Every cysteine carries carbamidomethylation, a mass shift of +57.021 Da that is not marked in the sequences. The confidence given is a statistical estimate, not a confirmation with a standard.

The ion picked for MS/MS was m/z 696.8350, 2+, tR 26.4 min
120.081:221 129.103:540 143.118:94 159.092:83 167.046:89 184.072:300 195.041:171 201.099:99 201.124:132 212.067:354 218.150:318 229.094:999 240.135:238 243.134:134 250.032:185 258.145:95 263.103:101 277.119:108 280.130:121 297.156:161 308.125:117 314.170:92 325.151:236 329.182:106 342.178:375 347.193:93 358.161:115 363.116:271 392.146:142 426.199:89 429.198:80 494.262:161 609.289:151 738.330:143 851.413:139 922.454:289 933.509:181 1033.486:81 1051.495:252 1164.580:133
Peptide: NNLEALEDFEKA
How sure: 99%
PTMs: none
Elemental formula: C60H93N15O23
Precursor error: -1.0 ppm
Matched intensity: 69%
Bond coverage: 9 of 11
Measured neutral mass: 1391.655 Da
Residues whose order the peaks leave open: K11-A12
Fragment assignments:
120.081 221 Imm-F
129.103 540 unassigned
143.118 94 unassigned
159.092 83 unassigned
167.046 89 unassigned
184.072 300 unassigned
195.041 171 unassigned
201.099 99 a2
201.124 132 y2-NH3
212.067 354 b2-NH3
218.150 318 y2
229.094 999 b2
240.135 238 internal EK-H2O
243.134 134 internal LE
250.032 185 unassigned
258.145 95 internal EK
263.103 101 internal DF
277.119 108 internal FE
280.130 121 unassigned
297.156 161 unassigned
308.125 117 unassigned
314.170 92 internal LEA
325.151 236 b3-NH3
329.182 106 y3-H2O
342.178 375 b3
347.193 93 y3
358.161 115 internal LED
363.116 271 unassigned
392.146 142 internal EDF
426.199 89 unassigned
429.198 80 internal ALED
494.262 161 y4
609.289 151 y5
738.330 143 y6
851.413 139 y7
922.454 289 y8
933.509 181 unassigned
1033.486 81 y9-H2O
1051.495 252 y9
1164.580 133 y10

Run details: Sample origin: Homo sapiens. The study asks whether elexacaftor/tezacaftor/ivacaftor (ETI) modulator therapy shifts the cystic fibrosis sputum proteome toward health. Sputum from people with cystic fibrosis was sampled before and after starting ETI and compared with sputum from healthy volunteers and with repeat samples from patients not eligible for ETI, using label-free proteomics. Sample details: material: sputum. The proteins had been digested by trypsin. The instrument was Q Exactive HF.